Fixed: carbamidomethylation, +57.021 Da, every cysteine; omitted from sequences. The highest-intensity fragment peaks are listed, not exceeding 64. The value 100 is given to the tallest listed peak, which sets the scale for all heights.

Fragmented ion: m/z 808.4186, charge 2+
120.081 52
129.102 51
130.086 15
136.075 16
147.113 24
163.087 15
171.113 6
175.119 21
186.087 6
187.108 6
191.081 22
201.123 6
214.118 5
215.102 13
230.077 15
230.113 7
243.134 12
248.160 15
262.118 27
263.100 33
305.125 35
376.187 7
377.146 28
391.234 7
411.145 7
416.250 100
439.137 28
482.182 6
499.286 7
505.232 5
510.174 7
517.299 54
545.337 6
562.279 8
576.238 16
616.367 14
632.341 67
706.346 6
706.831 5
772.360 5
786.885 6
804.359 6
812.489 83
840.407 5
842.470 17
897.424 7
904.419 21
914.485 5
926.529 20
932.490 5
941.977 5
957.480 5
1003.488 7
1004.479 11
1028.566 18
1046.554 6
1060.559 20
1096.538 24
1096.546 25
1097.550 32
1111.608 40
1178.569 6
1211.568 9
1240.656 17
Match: FDIEGQNPVVTPATK
Chance of being right: 99%
Modifications: none
Organism: Nematostella vectensis
Residues whose order the peaks leave open: F1-D2, G5-Q6, P8-V9, P12-A13
Labelled peaks: 120.08 = Imm-F, 129.10 = y1-H2O, 130.09 = y1-NH3, 147.11 = y1, 186.09 = internal-GQ, 201.12 = internal-VT, 243.13 = internal-IE, 248.16 = y2, 263.10 = b2, 376.19 = b3, 416.25 = y4, 499.29 = y5-H2O, 505.23 = b4, 517.30 = y5, 616.37 = y6, 804.36 = b7, 812.49 = y8, 926.53 = y9, 1111.61 = y11, 1240.66 = y12

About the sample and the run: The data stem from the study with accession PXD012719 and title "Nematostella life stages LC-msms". Sample source (organism): Nematostella vectensis. The protease used was trypsin. Run on Q Exactive. The peak lists were processed by MaxQuant, which moves fragments of known charge to their 1+ m/z.